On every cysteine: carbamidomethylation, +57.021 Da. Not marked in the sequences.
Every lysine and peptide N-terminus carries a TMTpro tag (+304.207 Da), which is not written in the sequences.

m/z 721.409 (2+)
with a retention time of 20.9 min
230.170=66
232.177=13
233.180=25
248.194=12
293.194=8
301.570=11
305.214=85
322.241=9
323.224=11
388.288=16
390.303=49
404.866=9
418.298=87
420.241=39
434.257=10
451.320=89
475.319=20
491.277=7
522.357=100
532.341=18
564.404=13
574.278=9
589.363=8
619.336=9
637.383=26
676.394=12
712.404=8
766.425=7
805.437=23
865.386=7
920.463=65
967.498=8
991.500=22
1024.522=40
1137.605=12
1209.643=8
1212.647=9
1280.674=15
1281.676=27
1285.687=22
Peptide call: LGGGSEDAK 0.99
Chemical formula: C49[13C]14H106N12[15N]4O21 | Monoisotopic mass: 1440.8070 Da | Bond coverage: 8 of 8 | Source protein: RAC-alpha serine/threonine-protein kinase (Akt1, P47196) | Precursor neutral mass: 1440.803 Da
Assignments:
451.320  y1 +K
522.357  y2 +A
637.383  y3 +D
766.425  y4 +E
967.498  y7 +GGS
1024.522  y8 +G
418.298  b1 +L
475.319  b2 +G
532.341  b3 +G
589.363  b4 +G
676.394  b5 +S
805.437  b6 +E
920.463  b7 +D
991.500  b8 +A
390.303  a1
712.404  precursor-H2O(2+)
305.214  cleaved tag

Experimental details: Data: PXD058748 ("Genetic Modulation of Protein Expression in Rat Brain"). Species of origin: Rattus norvegicus. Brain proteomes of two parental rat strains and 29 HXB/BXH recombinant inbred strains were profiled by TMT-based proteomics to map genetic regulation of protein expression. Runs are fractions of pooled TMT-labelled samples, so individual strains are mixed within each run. Conditions of this sample: material: whole brain. Cleavage enzyme: trypsin. Precursors were fragmented using HCD; instrument: Orbitrap Fusion.